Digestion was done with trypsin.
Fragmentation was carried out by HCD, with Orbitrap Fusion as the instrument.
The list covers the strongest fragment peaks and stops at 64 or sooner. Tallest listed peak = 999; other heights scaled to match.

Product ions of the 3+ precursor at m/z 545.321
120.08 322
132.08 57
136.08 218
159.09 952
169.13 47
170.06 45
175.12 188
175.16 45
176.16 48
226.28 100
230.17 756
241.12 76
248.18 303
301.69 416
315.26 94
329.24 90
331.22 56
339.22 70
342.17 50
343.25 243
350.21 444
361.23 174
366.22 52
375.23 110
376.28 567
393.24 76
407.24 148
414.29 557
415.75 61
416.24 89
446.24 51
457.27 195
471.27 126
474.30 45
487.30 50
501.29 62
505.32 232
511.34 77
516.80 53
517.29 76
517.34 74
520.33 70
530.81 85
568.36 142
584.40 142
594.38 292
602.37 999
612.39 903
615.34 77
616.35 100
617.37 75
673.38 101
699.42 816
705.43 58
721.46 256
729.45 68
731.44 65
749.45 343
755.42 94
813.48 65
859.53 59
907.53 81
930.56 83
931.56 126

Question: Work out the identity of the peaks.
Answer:
- 159.09: Imm-W
- 230.17: intact tag
- 301.69: y3++
- 315.26: a1
- 343.25: b1
- 350.21: y4++
- 366.22: b5-H2O++
- 375.23: b5++
- 376.28: y1
- 414.29: b2
- 487.30: y2-H2O
- 505.32: y2
- 511.34: b3
- 516.80: b7++
- 584.40: a4
- 594.38: b4-H2O
- 602.37: y3
- 612.39: b4
- 699.42: y4
- 721.46: a5
- 731.44: b5-H2O
- 749.45: b5

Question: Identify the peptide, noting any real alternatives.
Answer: (tmt)-LAPTHWPPEK(tmt)
Reliability: 0.99
Alternative assignments: none found

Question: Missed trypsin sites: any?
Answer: Missed sites: 0.